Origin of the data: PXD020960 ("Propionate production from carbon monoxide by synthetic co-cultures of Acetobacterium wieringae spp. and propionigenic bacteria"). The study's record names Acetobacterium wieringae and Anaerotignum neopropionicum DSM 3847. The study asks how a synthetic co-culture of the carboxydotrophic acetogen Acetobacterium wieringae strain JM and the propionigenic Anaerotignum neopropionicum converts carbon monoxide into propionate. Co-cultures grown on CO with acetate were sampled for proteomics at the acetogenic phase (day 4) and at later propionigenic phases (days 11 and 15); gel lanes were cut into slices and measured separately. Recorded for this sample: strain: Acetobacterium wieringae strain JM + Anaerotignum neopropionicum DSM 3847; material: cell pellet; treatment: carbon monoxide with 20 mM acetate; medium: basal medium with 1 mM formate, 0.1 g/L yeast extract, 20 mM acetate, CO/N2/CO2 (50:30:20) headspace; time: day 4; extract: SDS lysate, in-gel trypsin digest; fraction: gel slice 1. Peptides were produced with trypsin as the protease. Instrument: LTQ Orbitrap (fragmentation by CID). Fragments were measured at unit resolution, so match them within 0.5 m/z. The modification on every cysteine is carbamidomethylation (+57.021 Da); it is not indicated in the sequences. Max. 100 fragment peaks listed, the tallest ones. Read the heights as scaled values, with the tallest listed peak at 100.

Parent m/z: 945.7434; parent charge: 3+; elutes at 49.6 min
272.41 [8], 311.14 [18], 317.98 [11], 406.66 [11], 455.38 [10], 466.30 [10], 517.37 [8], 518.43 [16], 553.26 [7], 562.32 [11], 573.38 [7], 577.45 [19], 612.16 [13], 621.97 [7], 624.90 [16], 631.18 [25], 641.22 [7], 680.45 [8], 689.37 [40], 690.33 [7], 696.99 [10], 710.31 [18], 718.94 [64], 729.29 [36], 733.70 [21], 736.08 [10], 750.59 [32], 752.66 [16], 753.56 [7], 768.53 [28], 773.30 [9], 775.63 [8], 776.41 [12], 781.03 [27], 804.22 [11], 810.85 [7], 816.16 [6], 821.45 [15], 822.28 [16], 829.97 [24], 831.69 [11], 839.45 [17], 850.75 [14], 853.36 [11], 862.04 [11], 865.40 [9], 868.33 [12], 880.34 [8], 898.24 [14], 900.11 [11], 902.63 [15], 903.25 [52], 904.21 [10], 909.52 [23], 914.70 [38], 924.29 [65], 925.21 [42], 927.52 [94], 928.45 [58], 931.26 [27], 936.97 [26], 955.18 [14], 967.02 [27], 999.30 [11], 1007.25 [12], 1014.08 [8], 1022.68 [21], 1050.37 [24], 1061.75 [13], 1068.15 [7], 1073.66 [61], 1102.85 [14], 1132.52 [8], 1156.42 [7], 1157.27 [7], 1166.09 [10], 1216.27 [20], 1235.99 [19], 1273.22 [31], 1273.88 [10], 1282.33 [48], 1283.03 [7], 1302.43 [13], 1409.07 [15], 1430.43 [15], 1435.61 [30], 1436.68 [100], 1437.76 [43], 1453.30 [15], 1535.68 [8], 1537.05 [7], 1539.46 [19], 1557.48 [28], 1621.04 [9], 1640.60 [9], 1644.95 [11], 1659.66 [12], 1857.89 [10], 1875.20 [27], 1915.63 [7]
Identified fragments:
m/z 631.18: y6
m/z 967.02: y16^2+
m/z 1073.66: y18^2+ +DV
m/z 689.37: b6
m/z 804.22: b7 +D
m/z 903.25: b8 +V
m/z 1050.37: b9 +M(ox)
m/z 1539.46: b13
m/z 1022.68: b17^2+
m/z 1102.85: b18^2+ +C
m/z 1282.33: b22^2+
m/z 773.30: y7-H2O
m/z 1132.52: y10-NH3
m/z 1915.63: y16-NH3
m/z 1014.08: b17-H2O^2+
m/z 690.33: b6 M+1
m/z 904.21: b8 M+1
Likeliest peptide: SFLDLLDVM(ox)CEEAFDDQCTGSNPR 0.90
Mods: oxidation on M9 | Formula: C117H179N31O45S3 | Error: +8.8 ppm | Backbone bonds with an ion: 8 of 23 | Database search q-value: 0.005 | Taxon: Anaerotignum neopropionicum | Neutral mass: 2834.208 Da | Stretches of unproven order: S1-L6, C10-A13, F14-Q17, T19-N22, P23-R24